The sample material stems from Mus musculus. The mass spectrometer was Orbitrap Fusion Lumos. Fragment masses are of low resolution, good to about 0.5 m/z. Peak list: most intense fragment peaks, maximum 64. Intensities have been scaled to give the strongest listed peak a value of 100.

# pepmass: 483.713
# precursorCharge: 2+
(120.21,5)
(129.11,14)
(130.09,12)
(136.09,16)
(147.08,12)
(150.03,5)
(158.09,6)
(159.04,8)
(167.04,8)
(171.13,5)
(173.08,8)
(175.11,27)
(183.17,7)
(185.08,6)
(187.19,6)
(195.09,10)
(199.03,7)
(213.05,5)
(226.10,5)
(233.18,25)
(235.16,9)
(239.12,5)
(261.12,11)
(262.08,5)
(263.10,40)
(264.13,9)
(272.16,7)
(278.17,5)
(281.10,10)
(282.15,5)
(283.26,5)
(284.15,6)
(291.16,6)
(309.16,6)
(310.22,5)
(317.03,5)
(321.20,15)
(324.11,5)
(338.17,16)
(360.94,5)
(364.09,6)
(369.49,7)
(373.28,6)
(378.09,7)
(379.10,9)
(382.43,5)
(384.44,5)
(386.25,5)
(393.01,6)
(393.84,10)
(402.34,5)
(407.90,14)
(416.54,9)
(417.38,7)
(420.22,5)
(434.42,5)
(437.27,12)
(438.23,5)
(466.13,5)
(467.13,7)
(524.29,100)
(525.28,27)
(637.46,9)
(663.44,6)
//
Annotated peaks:
y1+: 175.11
y3+: 437.27
y4+: 524.29
y4++: 263.10
y5+: 637.46
y3-NH3+: 420.22
b2-H2O+: 213.05
y4+ M+1: 525.28
Call: DDVLSDM[Oxidation]R, strong, 90%
Mods: oxidation on M7
Theoretical neutral mass: 965.4124 Da
Explained intensity: 34%
Backbone bonds with an ion: 4 of 7
Order taken from the database: D1-V3, D6-M7